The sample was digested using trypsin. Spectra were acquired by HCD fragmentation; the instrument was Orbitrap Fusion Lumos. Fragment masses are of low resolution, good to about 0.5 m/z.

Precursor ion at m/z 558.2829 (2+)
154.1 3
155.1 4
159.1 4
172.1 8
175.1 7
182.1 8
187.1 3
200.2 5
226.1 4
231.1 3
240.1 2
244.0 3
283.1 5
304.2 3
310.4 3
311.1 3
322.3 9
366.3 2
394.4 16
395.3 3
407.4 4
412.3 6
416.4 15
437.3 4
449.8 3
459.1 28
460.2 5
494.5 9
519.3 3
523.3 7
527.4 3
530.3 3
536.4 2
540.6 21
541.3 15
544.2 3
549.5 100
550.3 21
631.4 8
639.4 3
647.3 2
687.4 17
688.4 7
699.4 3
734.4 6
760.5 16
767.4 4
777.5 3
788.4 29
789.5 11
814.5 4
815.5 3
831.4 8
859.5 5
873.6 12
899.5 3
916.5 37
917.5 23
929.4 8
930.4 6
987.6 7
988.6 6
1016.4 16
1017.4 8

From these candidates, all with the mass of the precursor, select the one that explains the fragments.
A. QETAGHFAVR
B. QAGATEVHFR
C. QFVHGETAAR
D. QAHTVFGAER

B. Matching b and y ions: 3 for A, 11 for B, 3 for C and 7 for D.

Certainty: 99%
Ions assigned: 549.5 = precursor-H2O^2, 916.5 = y8, 788.4 = y6, 459.1 = y3 or y8^2, 917.5 = y8 13C, 687.4 = y5, 541.3 = b6-NH3 or y4-NH3, 789.5 = y6 13C, 322.3 = y2, 494.5 = y9^2, 172.1 = a2, 182.1 = b2-H2O, 175.1 = y1, 987.6 = y9, 688.4 = y5 13C, 412.3 = b5-NH3, 988.6 = y9 13C, 859.5 = y7, 200.2 = b2, 311.1 = b4-NH3, 899.5 = y8-NH3, 639.4 = b7-H2O, 777.5 = b8-NH3, 530.3 = a6, 304.2 = y2-H2O, 240.1 = b3-NH3